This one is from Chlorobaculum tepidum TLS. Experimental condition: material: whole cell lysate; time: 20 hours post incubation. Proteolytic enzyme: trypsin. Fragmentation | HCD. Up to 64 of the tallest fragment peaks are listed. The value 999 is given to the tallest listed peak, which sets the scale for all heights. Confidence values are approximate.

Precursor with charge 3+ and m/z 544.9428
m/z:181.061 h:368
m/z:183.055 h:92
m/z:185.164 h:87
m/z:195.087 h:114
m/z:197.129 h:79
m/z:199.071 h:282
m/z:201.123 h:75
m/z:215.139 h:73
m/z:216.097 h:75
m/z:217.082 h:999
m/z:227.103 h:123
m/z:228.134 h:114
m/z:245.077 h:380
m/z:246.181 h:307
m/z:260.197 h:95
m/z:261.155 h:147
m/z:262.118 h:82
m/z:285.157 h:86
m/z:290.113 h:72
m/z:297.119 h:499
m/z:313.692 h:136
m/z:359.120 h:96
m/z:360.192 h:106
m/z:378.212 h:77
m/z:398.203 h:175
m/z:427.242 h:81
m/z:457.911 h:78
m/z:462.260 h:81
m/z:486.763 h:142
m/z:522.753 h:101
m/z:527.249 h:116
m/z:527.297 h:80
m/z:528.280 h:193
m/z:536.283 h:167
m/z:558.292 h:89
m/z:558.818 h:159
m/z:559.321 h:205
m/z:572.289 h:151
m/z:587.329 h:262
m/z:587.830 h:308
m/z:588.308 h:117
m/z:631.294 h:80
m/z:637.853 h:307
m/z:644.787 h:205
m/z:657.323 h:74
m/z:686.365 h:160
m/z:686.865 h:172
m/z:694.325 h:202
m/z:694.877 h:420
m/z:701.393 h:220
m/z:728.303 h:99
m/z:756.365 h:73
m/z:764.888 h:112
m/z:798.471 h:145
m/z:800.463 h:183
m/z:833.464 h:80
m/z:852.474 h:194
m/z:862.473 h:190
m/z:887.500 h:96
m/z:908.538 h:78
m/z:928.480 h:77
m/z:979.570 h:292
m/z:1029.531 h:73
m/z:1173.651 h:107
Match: DENTGHAFRPYVVK
Estimated confidence: very strong, 99%
Elemental formula: C73H109N21O22; Monoisotopic mass: 1631.8056 Da; Cleavages seen: 8 of 13; Taxon: Chlorobaculum tepidum
Peak labels:
m/z:181.061 h:368 ion:unknown
m/z:183.055 h:92 ion:unknown
m/z:185.164 h:87 ion:unknown
m/z:195.087 h:114 ion:unknown
m/z:197.129 h:79 ion:unknown
m/z:199.071 h:282 ion:unknown
m/z:201.123 h:75 ion:unknown
m/z:215.139 h:73 ion:unknown
m/z:216.097 h:75 ion:unknown
m/z:217.082 h:999 ion:a2
m/z:227.103 h:123 ion:unknown
m/z:228.134 h:114 ion:unknown
m/z:245.077 h:380 ion:b2
m/z:246.181 h:307 ion:y2
m/z:260.197 h:95 ion:unknown
m/z:261.155 h:147 ion:unknown
m/z:262.118 h:82 ion:unknown
m/z:285.157 h:86 ion:unknown
m/z:290.113 h:72 ion:unknown
m/z:297.119 h:499 ion:unknown
m/z:313.692 h:136 ion:unknown
m/z:359.120 h:96 ion:b3
m/z:360.192 h:106 ion:internal PYV
m/z:378.212 h:77 ion:unknown
m/z:398.203 h:175 ion:unknown
m/z:427.242 h:81 ion:unknown
m/z:457.911 h:78 ion:unknown
m/z:462.260 h:81 ion:unknown
m/z:486.763 h:142 ion:unknown
m/z:522.753 h:101 ion:unknown
m/z:527.249 h:116 ion:unknown
m/z:527.297 h:80 ion:unknown
m/z:528.280 h:193 ion:unknown
m/z:536.283 h:167 ion:unknown
m/z:558.292 h:89 ion:unknown
m/z:558.818 h:159 ion:y9++
m/z:559.321 h:205 ion:y9++ 13C
m/z:572.289 h:151 ion:unknown
m/z:587.329 h:262 ion:y10++
m/z:587.830 h:308 ion:y10++ 13C
m/z:588.308 h:117 ion:unknown
m/z:631.294 h:80 ion:unknown
m/z:637.853 h:307 ion:y11++
m/z:644.787 h:205 ion:b11++
m/z:657.323 h:74 ion:unknown
m/z:686.365 h:160 ion:y12-NH3++
m/z:686.865 h:172 ion:y12-NH3++ 13C
m/z:694.325 h:202 ion:b12++
m/z:694.877 h:420 ion:y12++
m/z:701.393 h:220 ion:unknown
m/z:728.303 h:99 ion:unknown
m/z:756.365 h:73 ion:unknown
m/z:764.888 h:112 ion:unknown
m/z:798.471 h:145 ion:unknown
m/z:800.463 h:183 ion:unknown
m/z:833.464 h:80 ion:unknown
m/z:852.474 h:194 ion:unknown
m/z:862.473 h:190 ion:unknown
m/z:887.500 h:96 ion:unknown
m/z:908.538 h:78 ion:y7
m/z:928.480 h:77 ion:unknown
m/z:979.570 h:292 ion:y8
m/z:1029.531 h:73 ion:unknown
m/z:1173.651 h:107 ion:y10